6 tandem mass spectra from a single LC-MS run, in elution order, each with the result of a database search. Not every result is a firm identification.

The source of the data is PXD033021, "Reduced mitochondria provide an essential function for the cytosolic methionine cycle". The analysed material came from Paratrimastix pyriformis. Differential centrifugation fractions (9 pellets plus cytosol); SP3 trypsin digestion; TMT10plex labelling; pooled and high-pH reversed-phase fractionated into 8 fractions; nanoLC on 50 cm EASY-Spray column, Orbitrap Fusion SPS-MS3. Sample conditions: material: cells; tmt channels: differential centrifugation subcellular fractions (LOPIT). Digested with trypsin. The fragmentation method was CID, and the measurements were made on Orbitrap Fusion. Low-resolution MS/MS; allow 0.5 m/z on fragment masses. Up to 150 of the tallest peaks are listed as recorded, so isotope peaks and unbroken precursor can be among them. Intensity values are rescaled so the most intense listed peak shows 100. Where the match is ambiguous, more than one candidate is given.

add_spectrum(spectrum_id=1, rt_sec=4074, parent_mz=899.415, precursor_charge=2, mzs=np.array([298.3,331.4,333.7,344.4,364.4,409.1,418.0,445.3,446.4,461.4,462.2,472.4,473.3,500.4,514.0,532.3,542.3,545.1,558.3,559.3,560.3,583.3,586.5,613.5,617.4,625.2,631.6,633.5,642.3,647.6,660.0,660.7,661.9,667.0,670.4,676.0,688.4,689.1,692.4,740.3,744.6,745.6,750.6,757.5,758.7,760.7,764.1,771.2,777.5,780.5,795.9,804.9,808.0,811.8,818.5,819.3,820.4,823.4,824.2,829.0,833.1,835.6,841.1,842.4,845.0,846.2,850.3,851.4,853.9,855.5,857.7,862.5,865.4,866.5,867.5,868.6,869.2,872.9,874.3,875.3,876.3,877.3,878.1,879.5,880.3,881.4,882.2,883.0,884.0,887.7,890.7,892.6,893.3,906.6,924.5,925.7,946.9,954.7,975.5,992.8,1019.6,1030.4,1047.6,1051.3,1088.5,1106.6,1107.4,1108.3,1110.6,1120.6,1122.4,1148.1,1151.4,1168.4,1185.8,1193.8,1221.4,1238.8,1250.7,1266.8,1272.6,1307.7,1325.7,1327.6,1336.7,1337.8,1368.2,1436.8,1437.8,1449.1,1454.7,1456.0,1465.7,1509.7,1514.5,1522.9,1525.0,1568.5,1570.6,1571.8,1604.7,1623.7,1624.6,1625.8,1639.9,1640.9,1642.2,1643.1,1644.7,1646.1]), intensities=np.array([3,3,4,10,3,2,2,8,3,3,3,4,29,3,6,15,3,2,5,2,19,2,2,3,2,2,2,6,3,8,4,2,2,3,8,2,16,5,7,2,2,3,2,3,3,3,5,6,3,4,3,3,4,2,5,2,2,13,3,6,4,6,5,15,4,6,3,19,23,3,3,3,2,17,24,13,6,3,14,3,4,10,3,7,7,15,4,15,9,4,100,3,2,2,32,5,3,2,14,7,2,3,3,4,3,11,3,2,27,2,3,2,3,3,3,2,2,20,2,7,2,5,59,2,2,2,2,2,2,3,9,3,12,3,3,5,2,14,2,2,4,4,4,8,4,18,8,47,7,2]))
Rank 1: [+229.1629]-NESQWTMC[+57.0215]AQGTR - 99%
Matched intensity: 42%; Protein: Uncharacterized protein (PAPYR_9220, A0ABQ8U8U3); Measured neutral mass: 1796.815 Da
Annotated peaks: 461.4 y4, 692.4 y6, 823.4 y7, 924.5 y8, 1110.6 y9, 1238.8 y10, 1325.7 y11, 1454.7 y12, 344.4 b1, 473.3 b2, 560.3 b3, 688.4 b4, 874.3 b5, 975.5 b6, 1106.6 b7, 1337.8 b9, 1465.7 b10, 1623.7 b12, 906.6 y8-H2O, 1436.8 y12-H2O, 542.3 b3-H2O, 670.4 b4-H2O, 1088.5 b7-H2O, 445.3 a2, 532.3 y5 or a3, 890.7 precursor-H2O 2+, 875.3 b5 M+1, 1437.8 y12-H2O M+1, 1624.6 b12 M+1

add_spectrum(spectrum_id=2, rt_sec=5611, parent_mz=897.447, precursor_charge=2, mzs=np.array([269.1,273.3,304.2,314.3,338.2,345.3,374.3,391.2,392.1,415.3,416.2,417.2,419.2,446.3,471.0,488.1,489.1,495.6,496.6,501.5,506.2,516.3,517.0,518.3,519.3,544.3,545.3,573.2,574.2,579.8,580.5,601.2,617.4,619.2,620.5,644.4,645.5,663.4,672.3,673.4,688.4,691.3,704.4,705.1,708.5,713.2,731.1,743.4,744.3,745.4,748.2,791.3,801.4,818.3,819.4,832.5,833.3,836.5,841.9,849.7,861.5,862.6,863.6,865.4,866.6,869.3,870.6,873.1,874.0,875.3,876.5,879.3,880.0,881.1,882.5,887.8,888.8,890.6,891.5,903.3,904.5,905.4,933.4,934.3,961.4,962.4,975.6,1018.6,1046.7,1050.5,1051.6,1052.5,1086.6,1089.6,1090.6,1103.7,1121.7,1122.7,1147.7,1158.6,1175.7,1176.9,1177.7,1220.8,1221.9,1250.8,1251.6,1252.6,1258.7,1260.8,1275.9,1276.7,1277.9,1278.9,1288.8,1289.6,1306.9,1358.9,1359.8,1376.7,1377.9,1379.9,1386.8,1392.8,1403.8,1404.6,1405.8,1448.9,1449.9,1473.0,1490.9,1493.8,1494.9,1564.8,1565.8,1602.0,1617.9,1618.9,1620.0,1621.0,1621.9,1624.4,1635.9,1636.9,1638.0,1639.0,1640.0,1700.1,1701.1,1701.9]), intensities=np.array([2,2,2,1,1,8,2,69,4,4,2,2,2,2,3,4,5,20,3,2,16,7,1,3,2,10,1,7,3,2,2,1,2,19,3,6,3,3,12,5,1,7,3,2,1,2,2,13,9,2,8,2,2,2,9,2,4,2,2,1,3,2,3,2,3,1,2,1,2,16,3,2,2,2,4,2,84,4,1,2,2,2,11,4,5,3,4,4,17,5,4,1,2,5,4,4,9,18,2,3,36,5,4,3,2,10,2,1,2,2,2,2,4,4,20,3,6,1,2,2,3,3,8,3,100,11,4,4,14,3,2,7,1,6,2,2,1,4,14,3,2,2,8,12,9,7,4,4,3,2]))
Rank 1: [+229.1629]-ANEFQNIELN[+0.9840]SER - 99%
Matched intensity: 52%; Protein: dihydropyrimidine dehydrogenase (NADP(+)) (PAPYR_2780, A0ABQ8UP25); Measured neutral mass: 1792.879 Da
Annotated peaks: 391.2 y3, 506.2 y4, 619.2 y5, 748.2 y6, 861.5 y7, 975.6 y8, 1103.7 y9, 1250.8 y10, 1493.8 y12, 415.3 b2, 544.3 b3, 819.4 b5, 933.4 b6, 1046.7 b7, 1175.7 b8, 1288.8 b9, 1403.8 b10, 1490.9 b11, 1620.0 b12, 1158.6 b8-NH3, 1386.8 b10-NH3, 516.3 a3, 663.4 a4, 888.8 precursor-H2O 2+, 392.1 y3 M+1, 545.3 b3 M+1, 934.3 b6 M+1, 1176.9 b8 M+1, 1251.6 y10 M+1, 1289.6 b9 M+1, 1494.9 y12 M+1, 1621.0 b12 M+1

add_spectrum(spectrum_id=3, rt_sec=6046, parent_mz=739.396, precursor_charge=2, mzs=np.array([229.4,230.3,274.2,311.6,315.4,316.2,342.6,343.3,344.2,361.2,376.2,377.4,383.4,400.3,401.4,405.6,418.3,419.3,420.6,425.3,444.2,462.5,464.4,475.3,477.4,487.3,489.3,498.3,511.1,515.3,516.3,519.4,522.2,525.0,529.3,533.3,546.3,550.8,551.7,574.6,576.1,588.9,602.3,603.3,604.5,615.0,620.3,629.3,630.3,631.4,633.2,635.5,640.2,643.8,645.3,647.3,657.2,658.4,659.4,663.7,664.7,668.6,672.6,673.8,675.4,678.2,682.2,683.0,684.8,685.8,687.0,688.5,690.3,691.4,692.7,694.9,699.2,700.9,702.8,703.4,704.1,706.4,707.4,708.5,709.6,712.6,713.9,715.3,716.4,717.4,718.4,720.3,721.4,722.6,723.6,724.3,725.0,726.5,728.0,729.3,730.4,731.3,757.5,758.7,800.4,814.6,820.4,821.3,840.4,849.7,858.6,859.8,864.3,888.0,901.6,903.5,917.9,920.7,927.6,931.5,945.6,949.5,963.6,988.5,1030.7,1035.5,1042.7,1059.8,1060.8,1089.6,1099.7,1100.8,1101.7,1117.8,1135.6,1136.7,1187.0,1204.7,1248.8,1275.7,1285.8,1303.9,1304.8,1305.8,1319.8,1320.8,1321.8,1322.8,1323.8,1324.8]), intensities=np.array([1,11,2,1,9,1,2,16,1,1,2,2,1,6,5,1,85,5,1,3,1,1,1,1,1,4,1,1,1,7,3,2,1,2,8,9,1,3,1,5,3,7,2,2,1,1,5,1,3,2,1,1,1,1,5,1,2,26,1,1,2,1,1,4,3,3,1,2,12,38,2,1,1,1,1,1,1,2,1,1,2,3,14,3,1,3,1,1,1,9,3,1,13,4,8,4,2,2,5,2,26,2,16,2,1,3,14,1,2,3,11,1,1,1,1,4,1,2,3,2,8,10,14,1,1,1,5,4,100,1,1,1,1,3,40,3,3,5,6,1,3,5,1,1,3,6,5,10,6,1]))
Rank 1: [+229.1629]-IWEVTSN[+0.9840]GSVR - 99%
Matched intensity: 56%; Protein: WD40 repeat protein (PAPYR_5930, A0ABQ8UIX0); Measured neutral mass: 1476.777 Da
Annotated peaks: 418.3 y4, 533.3 y5, 620.3 y6, 721.4 y7, 820.4 y8, 949.5 y9, 1135.6 y10, 343.3 b1, 529.3 b2, 658.4 b3, 757.5 b4, 858.6 b5, 945.6 b6, 1060.8 b7, 1204.7 b9, 400.3 y4-H2O, 515.3 y5-H2O, 603.3 y6-NH3, 931.5 y9-H2O, 927.6 b6-H2O, 1285.8 b10-H2O, 315.4 a1, 630.3 a3, 730.4 precursor-H2O 2+, 419.3 y4 M+1, 604.5 y6-NH3 M+1, 659.4 b3 M+1, 722.6 y7 M+1, 821.3 y8 M+1, 1136.7 y10 M+1

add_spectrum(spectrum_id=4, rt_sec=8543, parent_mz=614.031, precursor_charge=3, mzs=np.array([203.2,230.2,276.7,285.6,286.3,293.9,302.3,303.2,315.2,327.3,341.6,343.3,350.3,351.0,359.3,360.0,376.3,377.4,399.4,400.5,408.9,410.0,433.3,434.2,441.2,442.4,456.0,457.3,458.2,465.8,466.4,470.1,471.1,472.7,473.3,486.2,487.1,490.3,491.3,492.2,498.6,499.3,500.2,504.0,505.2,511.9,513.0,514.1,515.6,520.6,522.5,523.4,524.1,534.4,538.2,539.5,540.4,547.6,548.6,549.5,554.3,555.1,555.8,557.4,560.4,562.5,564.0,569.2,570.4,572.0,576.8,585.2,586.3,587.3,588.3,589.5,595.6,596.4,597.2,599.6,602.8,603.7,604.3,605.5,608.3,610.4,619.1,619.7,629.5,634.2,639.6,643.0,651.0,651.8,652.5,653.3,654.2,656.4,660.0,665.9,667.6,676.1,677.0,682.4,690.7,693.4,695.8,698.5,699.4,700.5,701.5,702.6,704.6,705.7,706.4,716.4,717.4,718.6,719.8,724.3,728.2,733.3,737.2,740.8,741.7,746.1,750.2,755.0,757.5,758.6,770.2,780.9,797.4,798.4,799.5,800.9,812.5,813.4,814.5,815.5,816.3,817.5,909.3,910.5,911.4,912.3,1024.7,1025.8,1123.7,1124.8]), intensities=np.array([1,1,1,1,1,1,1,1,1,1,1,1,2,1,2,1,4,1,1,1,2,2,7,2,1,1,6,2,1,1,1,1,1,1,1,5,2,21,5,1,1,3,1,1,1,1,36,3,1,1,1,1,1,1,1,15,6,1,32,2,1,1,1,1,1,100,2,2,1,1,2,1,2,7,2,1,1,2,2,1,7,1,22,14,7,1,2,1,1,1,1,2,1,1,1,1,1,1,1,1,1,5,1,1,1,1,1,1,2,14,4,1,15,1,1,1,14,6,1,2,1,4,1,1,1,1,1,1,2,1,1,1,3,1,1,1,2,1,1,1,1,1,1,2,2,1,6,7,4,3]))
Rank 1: none found
Measured neutral mass: 1839.071 Da

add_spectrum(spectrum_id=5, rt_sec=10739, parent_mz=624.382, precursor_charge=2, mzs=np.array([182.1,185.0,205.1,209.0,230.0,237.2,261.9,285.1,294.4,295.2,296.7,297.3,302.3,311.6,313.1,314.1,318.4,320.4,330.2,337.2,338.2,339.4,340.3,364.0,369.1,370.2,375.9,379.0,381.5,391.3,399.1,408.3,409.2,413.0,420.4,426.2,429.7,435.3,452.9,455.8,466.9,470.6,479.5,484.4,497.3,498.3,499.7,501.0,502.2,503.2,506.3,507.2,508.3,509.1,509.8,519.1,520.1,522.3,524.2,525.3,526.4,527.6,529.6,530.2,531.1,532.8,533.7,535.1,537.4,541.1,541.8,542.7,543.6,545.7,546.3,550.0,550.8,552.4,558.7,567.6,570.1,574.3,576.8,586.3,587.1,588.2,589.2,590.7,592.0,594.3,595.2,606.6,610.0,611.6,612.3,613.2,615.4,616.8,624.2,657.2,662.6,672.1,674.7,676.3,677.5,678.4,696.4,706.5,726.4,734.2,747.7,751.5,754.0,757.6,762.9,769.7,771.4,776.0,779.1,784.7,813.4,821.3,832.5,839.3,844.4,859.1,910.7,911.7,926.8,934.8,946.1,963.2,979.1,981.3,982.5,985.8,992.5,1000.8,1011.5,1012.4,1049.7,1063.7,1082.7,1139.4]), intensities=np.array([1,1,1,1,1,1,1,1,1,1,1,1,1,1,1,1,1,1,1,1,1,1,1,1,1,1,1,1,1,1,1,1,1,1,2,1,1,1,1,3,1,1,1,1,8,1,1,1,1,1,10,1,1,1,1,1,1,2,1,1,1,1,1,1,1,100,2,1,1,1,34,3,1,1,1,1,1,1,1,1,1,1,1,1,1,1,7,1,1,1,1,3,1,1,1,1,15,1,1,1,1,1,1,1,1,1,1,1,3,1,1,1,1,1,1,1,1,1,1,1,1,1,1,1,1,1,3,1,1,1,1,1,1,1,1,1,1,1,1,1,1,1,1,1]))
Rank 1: [+229.1629]-AGALAILATAF - 90%
Matched intensity: 10%; Protein: Myotubularin-related protein 2 (PAPYR_3456, A0ABQ8UMM0); Measured neutral mass: 1246.749 Da
Annotated peaks: 522.3 y5, 726.4 b6, 910.7 b8, 615.4 precursor-H2O 2+, 911.7 b8 M+1

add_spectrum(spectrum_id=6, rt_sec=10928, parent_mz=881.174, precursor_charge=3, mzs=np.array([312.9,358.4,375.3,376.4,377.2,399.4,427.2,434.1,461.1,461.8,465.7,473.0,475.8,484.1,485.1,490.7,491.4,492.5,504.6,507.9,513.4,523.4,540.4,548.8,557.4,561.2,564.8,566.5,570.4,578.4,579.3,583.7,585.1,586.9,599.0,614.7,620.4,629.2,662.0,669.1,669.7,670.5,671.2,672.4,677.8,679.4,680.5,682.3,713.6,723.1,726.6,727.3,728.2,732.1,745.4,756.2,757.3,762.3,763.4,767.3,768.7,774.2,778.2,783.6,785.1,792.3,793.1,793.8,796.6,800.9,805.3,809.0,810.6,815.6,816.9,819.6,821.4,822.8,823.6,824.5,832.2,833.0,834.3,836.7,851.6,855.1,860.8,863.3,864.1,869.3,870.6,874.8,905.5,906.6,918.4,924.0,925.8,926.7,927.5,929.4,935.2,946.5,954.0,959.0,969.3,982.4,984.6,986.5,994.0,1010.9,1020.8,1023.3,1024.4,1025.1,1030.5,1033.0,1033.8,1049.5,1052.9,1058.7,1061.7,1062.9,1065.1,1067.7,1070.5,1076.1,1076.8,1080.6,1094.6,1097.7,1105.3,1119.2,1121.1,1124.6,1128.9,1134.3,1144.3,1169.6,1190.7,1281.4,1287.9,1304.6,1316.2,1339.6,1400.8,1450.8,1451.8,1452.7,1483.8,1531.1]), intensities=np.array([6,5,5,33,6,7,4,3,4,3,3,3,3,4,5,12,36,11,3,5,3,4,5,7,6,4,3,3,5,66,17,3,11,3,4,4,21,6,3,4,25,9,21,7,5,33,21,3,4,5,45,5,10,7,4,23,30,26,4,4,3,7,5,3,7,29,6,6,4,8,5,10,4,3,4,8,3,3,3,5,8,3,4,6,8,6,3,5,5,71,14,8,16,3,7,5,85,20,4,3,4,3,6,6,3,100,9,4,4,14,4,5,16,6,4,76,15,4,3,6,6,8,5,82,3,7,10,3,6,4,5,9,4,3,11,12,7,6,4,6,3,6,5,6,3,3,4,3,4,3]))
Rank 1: [+229.1629]-VALGTPAEEAAVIADVLITSDK[+229.1629] - 90%
Matched intensity: 47%; Protein: Lactate dehydrogenase (PAPYR_7734, A0ABQ8UGB2); Measured neutral mass: 2640.500 Da
Annotated peaks: 376.4 y1, 491.4 y2, 578.4 y3, 679.4 y4, 792.3 y5, 905.5 y6, 1190.7 y9, 513.4 b3, 570.4 b4, 1097.7 b9, 585.1 b10 2+, 620.4 b11 2+, 669.7 b12 2+, 1451.8 b13, 726.6 b13 2+, 762.3 b14 2+, 819.6 b15 2+, 869.3 b16 2+, 925.8 b17 2+, 982.4 b18 2+, 1033.0 b19 2+, 377.2 y1 M+1, 492.5 y2 M+1, 579.3 y3 M+1, 793.1 y5 M+1, 906.6 y6 M+1, 1452.7 b13 M+1